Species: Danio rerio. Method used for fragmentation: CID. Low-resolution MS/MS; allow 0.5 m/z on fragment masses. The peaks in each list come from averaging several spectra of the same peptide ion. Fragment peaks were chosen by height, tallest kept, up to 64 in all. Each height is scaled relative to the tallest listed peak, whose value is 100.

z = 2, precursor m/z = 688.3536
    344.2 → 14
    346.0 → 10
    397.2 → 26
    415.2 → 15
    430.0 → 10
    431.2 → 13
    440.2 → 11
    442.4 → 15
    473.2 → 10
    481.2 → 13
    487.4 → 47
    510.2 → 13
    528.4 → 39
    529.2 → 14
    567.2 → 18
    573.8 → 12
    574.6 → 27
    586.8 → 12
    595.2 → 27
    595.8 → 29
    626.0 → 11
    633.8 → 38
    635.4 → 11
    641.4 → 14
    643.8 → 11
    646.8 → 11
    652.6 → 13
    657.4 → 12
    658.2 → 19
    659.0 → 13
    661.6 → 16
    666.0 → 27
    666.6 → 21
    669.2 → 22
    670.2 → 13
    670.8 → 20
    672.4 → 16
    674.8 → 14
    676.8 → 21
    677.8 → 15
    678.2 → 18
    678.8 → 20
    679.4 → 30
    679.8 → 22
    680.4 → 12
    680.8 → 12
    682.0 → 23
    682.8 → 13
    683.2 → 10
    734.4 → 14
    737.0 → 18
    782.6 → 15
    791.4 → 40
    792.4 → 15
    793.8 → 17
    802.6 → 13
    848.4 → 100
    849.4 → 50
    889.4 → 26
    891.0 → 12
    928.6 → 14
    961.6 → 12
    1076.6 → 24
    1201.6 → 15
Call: SVIDLGGC[Carbamidomethyl]SGALAR, probability 0.99
Molecular formula: C56H98N18O20S; Intensity explained: 39%; Order taken from the database: S1-I3, G10-A13
What each peak is: 487.4 is y5, 574.6 is y6, 734.4 is y7, 791.4 is y8, 848.4 is y9, 961.6 is y10, 1076.6 is y11, 415.2 is b4, 528.4 is b5, 802.6 is b8, 889.4 is b9, 1201.6 is b13, 397.2 is b4-18, 679.4 is precursor-18(2+), 792.4 is y8 iso1, 849.4 is y9 iso1